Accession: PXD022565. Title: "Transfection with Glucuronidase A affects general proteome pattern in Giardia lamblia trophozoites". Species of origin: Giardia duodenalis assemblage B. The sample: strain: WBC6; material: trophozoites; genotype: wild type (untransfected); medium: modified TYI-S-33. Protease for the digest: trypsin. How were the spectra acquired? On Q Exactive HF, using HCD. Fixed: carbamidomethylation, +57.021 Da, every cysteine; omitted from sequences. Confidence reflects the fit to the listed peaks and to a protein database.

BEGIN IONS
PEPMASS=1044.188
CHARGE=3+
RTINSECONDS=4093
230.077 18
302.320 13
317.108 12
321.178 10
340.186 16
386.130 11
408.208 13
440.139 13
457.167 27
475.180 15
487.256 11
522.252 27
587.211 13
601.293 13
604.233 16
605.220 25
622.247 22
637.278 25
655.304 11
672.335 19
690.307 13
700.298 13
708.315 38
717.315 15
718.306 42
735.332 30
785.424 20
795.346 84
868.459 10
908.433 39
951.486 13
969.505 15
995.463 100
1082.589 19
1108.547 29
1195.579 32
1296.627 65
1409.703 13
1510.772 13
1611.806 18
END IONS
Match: DNSSAFLPLEFNALTTITSISLSADNSSSK (near certain)
Formula: C135H216N34O51; Calculated mass: 3129.5354 Da; Bonds covered: 18 of 29; Measured neutral mass: 3129.542 Da
What each peak is: 230.08 b2; 317.11 b3; 321.18 y3; 340.19 internal PLE; 386.13 b4-H2O; 408.21 y4; 457.17 b5-H2O; 475.18 b5; 487.26 internal PLEF; 522.25 y5; 604.23 b6-H2O; 605.22 b6-NH3; 622.25 b6; 637.28 y6; 672.34 internal PLEFNA; 690.31 y7-H2O; 708.32 y7; 717.32 b7-H2O; 718.31 b7-NH3; 735.33 b7; 795.35 y8; 908.43 y9; 995.46 y10; 1108.55 y11; 1195.58 y12; 1296.63 y13; 1409.70 y14; 1611.81 y16